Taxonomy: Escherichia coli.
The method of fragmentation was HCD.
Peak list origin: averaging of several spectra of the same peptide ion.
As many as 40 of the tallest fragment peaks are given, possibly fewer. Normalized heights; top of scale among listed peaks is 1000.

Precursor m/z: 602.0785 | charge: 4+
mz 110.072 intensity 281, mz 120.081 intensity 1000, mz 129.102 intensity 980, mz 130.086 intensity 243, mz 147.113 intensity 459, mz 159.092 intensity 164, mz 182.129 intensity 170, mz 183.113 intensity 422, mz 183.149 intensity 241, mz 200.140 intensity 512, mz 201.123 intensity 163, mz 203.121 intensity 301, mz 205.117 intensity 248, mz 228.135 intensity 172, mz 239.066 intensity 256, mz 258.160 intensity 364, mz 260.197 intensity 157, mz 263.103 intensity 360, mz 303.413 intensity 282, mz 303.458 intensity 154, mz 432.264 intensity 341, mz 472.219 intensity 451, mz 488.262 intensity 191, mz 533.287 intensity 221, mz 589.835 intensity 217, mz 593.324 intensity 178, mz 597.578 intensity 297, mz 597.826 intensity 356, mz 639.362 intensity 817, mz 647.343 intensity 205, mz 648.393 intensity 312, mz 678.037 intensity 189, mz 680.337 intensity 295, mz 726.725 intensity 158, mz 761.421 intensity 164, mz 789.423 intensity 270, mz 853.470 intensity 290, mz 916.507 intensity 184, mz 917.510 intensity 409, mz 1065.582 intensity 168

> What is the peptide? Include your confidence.
1. QVFDPLKGNIDLSDSKSSTLLK (near certain)

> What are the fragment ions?
147.113 = y1; 260.197 = y2; 648.393 = y6; 432.264 = y8++; 1065.582 = y10; 589.835 = y11++; 647.343 = y12++; 789.423 = y15++; 853.470 = y16++; 639.362 = y18+++; 726.725 = y20+++; 228.135 = b2; 129.102 = y1-H2O; 130.086 = y1-NH3; 472.219 = b4-H2O; 200.140 = a2; 597.578 = p-H2O++++; 597.826 = p-NH3++++; 183.113 = int LS-H2O; 201.123 = int LS; 263.103 = int FD; 120.081 = imm(F)

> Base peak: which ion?
That peak, m/z 120.081, is imm(F): the immonium ion of phenylalanine.

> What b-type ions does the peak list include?
b2.